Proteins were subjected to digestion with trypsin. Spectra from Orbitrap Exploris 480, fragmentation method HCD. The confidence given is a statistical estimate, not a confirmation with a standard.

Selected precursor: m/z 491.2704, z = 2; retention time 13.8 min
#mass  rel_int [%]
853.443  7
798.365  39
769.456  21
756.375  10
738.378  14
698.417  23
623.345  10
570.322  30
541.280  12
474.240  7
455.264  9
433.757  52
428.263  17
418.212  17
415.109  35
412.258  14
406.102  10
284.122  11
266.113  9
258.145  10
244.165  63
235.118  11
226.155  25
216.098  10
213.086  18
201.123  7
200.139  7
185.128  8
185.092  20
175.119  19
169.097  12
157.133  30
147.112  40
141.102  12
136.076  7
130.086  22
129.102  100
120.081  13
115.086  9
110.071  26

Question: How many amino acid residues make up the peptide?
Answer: 10 residues in total.

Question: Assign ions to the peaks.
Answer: {"y1 +K": 147.112, "y2 +P": 244.165, "y4 +PA": 412.258, "y6 +SA": 570.322, "y7 +K": 698.417, "y8 +A": 769.456, "y9++ +P": 433.757, "b2 +DP": 213.086, "b3 +A": 284.122, "b8": 738.378, "y1-H2O": 129.102, "y1-NH3": 130.086, "y2-H2O": 226.155, "b3-H2O": 266.113, "a2": 185.092, "PA-CO internal": 141.102, "PA internal": 169.097, "AK internal": 200.139}

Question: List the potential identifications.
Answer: DPAKSAPAPK (secure)

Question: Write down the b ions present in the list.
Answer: b2, b3 and b8.

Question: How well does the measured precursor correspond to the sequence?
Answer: Referenced to the computed m/z of 491.2718, the error is -2.9 ppm.